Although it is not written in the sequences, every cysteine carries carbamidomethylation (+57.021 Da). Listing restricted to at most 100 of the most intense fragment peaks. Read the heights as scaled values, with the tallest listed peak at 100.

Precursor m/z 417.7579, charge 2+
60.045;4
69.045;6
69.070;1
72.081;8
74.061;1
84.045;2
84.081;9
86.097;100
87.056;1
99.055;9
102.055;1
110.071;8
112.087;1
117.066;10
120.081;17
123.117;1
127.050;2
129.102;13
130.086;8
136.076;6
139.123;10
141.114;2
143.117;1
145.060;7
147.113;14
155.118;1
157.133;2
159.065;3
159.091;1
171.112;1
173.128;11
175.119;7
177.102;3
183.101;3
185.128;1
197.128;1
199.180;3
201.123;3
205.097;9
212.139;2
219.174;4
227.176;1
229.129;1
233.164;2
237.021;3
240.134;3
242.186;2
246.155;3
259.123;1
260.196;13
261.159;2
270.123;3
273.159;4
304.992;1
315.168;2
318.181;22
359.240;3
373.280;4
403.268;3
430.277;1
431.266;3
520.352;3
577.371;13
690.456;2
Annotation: y1 +K at 147.113, y2 +L at 260.196, y3 +L at 373.280, y4 +F at 520.352, y5 +G at 577.371, y6 +L at 690.456, b2 +GS at 145.060, b4 +LG at 315.168, y1-H2O at 129.102, y1-NH3 at 130.086, y2-H2O at 242.186, b2-H2O at 127.050, b3-H2O at 240.134, a2 at 117.066, LG-CO internal at 143.117, LG internal at 171.112, SL-CO internal at 173.128, GF-CO internal at 177.102, LL-CO internal at 199.180, SL internal at 201.123, GF internal at 205.097, LL internal at 227.176, FL-CO internal at 233.164, FL internal at 261.159, LGF internal at 318.181, LGFL internal at 431.266, imm S at 60.045, imm K-NH3 at 84.081, imm L/I at 86.097, imm F at 120.081
Interpretation: GSLGFLLK
Probability: 99%
Mods: none
Elemental formula: C40H67N9O10
Precursor mass error: +0.2 ppm
Backbone bonds with an ion: 6 of 7
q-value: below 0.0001
Observed mass: 833.501 Da
Order not shown by the fragments: G1-S2

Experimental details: Species of origin: Schistosoma mansoni. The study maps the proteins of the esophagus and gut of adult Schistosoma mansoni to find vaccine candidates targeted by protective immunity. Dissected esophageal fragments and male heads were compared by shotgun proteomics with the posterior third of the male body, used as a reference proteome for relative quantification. Digestion: trypsin.